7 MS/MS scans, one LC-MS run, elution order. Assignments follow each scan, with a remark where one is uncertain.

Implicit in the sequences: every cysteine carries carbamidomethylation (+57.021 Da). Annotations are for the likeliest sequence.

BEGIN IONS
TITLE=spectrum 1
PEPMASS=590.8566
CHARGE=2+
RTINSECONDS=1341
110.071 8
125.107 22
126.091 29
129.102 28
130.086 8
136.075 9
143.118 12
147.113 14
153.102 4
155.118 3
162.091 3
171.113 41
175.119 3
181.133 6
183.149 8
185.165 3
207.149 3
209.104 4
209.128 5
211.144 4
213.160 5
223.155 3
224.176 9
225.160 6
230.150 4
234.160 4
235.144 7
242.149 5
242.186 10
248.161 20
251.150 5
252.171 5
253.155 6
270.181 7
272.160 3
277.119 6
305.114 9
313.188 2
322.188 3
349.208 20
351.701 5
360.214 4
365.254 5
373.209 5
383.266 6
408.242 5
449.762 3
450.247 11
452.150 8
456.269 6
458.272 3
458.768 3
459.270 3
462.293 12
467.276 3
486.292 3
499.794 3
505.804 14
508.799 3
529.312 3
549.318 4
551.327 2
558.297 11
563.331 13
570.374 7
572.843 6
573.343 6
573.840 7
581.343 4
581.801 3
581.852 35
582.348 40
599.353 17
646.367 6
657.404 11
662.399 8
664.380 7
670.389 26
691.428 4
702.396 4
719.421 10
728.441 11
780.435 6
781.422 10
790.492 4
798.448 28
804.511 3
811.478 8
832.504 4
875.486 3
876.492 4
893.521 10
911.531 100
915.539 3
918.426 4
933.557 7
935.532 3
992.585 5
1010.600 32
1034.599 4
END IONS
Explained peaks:
147.113 → y1 +K
248.161 → y2 +T
349.208 → y3 +T
462.293 → y4 +L
599.353 → y5 +H
670.389 → y6 +A
798.448 → y7 +Q
911.531 → y8 +L
456.269 → y8 2+
1010.600 → y9 +V
505.804 → y9 2+
171.113 → b1 +(ac)-K
270.181 → b2 +V
383.266 → b3 +L
719.421 → b6 +QAH
360.214 → b6 2+
832.504 → b7 +L
933.557 → b8 +T
467.276 → b8 2+
1034.599 → b9 +T
129.102 → y1-H2O
130.086 → y1-NH3
230.150 → y2-H2O
581.343 → y5-H2O
780.435 → y7-H2O
781.422 → y7-NH3
893.521 → y8-H2O
992.585 → y9-H2O
252.171 → b2-H2O
253.155 → b2-NH3
365.254 → b3-H2O
702.396 → b6-NH3
351.701 → b6-NH3 2+
408.242 → b7-NH3 2+
915.539 → b8-H2O
458.272 → b8-H2O 2+
458.768 → b8-NH3 2+
508.799 → b9-H2O 2+
143.118 → a1
242.186 → a2
691.428 → a6
804.511 → a7
581.852 → parent-H2O 2+
582.348 → parent-NH3 2+
185.165 → internal VL-CO
209.104 → internal AH
213.160 → internal VL
223.155 → internal HL-CO
242.149 → internal LQ
251.150 → internal HL
313.188 → internal LQA
322.188 → internal AHL
450.247 → internal LQAH
110.071 → imm(H)
Possible peptides: {"(ac)-KVLQAHLTTK": "90%"}
Backbone bonds with an ion: 9 of 9; Precursor neutral mass: 1179.699 Da; Order taken from the database: none

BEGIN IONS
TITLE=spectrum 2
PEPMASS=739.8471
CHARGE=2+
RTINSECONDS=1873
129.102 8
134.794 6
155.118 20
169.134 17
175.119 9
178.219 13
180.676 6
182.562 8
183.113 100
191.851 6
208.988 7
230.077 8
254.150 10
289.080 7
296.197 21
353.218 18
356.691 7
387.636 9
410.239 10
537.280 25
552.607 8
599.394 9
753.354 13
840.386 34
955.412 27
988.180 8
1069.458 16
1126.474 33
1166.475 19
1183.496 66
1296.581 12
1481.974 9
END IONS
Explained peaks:
175.119 → y1 +R
537.280 → y4 +FNT
753.354 → y6 +TD
840.386 → y7 +S
955.412 → y8 +D
1069.458 → y9 +N
1126.474 → y10 +G
1183.496 → y11 +G
1296.581 → y12 +L
183.113 → b2 +(+26)-VG
296.197 → b3 +L
353.218 → b4 +G
410.239 → b5 +G
1166.475 → y11-NH3
155.118 → a2
230.077 → internal ND
Possible peptides: {"(+26)-VGLGGNDSTDFNTR": "90%"}
Backbone bonds with an ion: 9 of 13; Precursor neutral mass: 1477.680 Da; Order taken from the database: V1-G2, T9-D10, F11-T13

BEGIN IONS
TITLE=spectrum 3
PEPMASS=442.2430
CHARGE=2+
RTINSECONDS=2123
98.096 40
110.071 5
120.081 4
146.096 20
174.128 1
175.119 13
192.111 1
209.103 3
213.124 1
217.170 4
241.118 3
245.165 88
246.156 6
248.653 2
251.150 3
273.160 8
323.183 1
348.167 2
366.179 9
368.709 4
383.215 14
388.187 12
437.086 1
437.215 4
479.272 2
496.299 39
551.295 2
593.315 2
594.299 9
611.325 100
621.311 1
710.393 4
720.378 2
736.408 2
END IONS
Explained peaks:
175.119 → y1 +R
246.156 → y2 +A
383.215 → y3 +H
496.299 → y4 +L
248.653 → y4 2+
611.325 → y5 +D
710.393 → y6 +V
273.160 → b2 +(+26)-FV
388.187 → b3 +D
479.272 → y4-NH3
593.315 → y5-H2O
594.299 → y5-NH3
146.096 → a1
245.165 → a2
209.103 → internal HA
251.150 → internal LH
366.179 → internal DLH
437.215 → internal DLHA
110.071 → imm(H)
120.081 → imm(F)
Possible peptides: {"(+26)-FVDLHAR": "75%"}
Precursor neutral mass: 882.471 Da

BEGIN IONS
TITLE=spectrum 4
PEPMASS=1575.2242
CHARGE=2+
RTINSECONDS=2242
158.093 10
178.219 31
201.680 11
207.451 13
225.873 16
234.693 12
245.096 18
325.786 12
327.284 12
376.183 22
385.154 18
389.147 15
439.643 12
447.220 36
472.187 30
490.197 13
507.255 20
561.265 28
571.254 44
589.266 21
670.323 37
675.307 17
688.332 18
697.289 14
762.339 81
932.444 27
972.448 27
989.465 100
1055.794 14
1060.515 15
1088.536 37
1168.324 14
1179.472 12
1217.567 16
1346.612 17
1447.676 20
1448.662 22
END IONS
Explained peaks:
376.183 → y3 +NDK
447.220 → y4 +A
561.265 → y5 +N
675.307 → y6 +N
762.339 → y7 +S
932.444 → y9 +GI
989.465 → y10 +G
1088.536 → y11 +V
1217.567 → y12 +E
1346.612 → y13 +E
1447.676 → y14 +T
389.147 → b4
490.197 → b5 +T
589.266 → b6 +V
688.332 → b7 +V
972.448 → y10-NH3
472.187 → b5-H2O
571.254 → b6-H2O
670.323 → b7-H2O
245.096 → internal PM(ox)
Possible peptides: {"SPM(ox)GTVVGSFATTQASYTEEVGGISNNANDK as its M+1 isotope": "90%", "SP(ox)MGTVVGSFATTQASYTEEVGGISNNANDK as its M+1 isotope": "5%"}
Backbone bonds with an ion: 15 of 30; Precursor neutral mass: 3148.434 Da (M+1 peak); Order taken from the database: S1-G4, G8-Y17, G23-I24, N29-K31

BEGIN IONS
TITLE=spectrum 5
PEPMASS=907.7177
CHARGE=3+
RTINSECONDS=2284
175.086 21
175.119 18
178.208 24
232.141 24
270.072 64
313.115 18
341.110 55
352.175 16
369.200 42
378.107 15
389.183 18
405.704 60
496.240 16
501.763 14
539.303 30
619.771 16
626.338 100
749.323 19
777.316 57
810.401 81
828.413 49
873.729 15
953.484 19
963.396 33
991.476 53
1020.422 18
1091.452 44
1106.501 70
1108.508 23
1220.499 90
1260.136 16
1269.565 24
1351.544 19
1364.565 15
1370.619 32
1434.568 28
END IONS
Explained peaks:
175.119 → y1 +R
232.141 → y2 +G
369.200 → y3 +H
539.303 → y5 +AV
626.338 → y6 +S
828.413 → y7 +W(ox)
991.476 → y8 +Y
496.240 → y8 2+
1106.501 → y9 +D
1269.565 → y10 +Y
1370.619 → y11 +T
270.072 → b3 +DN(-nh3)G
341.110 → b4 +A
777.316 → b8
963.396 → b9 +W
1020.422 → b10 +G
1091.452 → b11 +A
1220.499 → b12 +E
1351.544 → b13 +M
352.175 → y3-NH3
810.401 → y7-H2O
405.704 → y7-H2O 2+
1434.568 → b14-H2O
313.115 → a4
749.323 → a8
Possible peptides: {"DN(-nh3)GALDAHWGAEMTYDYW(ox)SAVHGR": "75%"}
Precursor neutral mass: 2720.131 Da

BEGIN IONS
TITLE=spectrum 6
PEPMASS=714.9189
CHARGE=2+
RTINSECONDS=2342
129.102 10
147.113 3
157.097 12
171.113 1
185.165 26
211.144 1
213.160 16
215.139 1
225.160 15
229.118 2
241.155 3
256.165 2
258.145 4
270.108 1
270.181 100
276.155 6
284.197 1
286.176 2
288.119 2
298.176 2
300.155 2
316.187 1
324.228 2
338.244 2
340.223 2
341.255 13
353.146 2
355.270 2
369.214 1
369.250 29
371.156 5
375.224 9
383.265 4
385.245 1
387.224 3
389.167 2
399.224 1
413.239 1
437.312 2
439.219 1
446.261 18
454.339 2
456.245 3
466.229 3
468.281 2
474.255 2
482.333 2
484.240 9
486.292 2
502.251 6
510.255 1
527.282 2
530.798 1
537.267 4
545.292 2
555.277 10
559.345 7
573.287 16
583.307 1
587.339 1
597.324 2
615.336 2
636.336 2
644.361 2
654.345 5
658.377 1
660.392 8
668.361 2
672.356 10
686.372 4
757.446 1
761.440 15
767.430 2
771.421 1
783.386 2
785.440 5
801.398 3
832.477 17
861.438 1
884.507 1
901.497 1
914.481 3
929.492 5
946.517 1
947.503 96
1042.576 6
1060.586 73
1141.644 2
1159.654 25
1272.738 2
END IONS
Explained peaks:
147.113 → y1 +K
276.155 → y2 +E
375.224 → y3 +V
446.261 → y4 +A
559.345 → y5 +L
660.392 → y6 +T
761.440 → y7 +T
832.477 → y8 +A
947.503 → y9 +N(deam)
474.255 → y9 2+
1060.586 → y10 +I
530.798 → y10 2+
1159.654 → y11 +V
1272.738 → y12 +I
157.097 → b2 +GV
270.181 → b3 +I
369.250 → b4 +V
482.333 → b5 +I
258.145 → y2-H2O
929.492 → y9-H2O
1042.576 → y10-H2O
1141.644 → y11-H2O
129.102 → a2
341.255 → a4
454.339 → a5
171.113 → internal AV
185.165 → internal VI-CO
213.160 → internal VI
215.139 → internal TL
229.118 → internal IN(deam)
270.108 → internal N(deam)AT-H2O
284.197 → internal LAV
286.176 → internal TLA
288.119 → internal N(deam)AT
298.176 → internal TTL-H2O
300.155 → internal IN(deam)A
316.187 → internal TTL
385.245 → internal TLAV
387.224 → internal ATTL
389.167 → internal N(deam)ATT
399.224 → internal VIN(deam)A
413.239 → internal LAVE
Possible peptides: {"GVIVIN(deam)ATTLAVEK": "99%"}
Backbone bonds with an ion: 12 of 13; Precursor neutral mass: 1427.823 Da; Order taken from the database: G1-V2

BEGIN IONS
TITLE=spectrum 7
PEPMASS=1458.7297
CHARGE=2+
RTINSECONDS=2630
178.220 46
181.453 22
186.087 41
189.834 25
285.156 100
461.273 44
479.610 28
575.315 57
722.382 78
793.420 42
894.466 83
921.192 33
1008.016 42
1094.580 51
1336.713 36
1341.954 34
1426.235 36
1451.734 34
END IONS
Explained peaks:
461.273 → y4
575.315 → y5 +N
722.382 → y6 +F
793.420 → y7 +A
894.466 → y8 +T
1094.580 → y10 +SI
1336.713 → y12 +LE
1451.734 → y13 +D
186.087 → b2 +AN
285.156 → b3 +V
1426.235 → parent-CH4SO 2+
Possible peptides: {"ANVLM(ox)LDEPTNHLDLESITAFNNSLK as its M+1 isotope": "85%"}
Backbone bonds with an ion: 10 of 25; Precursor neutral mass: 2915.445 Da (M+1 peak); Order taken from the database: A1-N2, L4-L13, L15-E16, S17-I18, N23-K26

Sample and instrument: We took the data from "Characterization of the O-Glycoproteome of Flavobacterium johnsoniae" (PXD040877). The sample originates from Flavobacterium johnsoniae UW101. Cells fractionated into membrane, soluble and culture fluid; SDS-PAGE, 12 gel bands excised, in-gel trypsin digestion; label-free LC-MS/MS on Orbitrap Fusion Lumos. Sample details: strain: UW101; extract: SDS-PAGE gel bands, trypsin digest. Protein cleavage by trypsin. Acquisition was done on Orbitrap Fusion Lumos.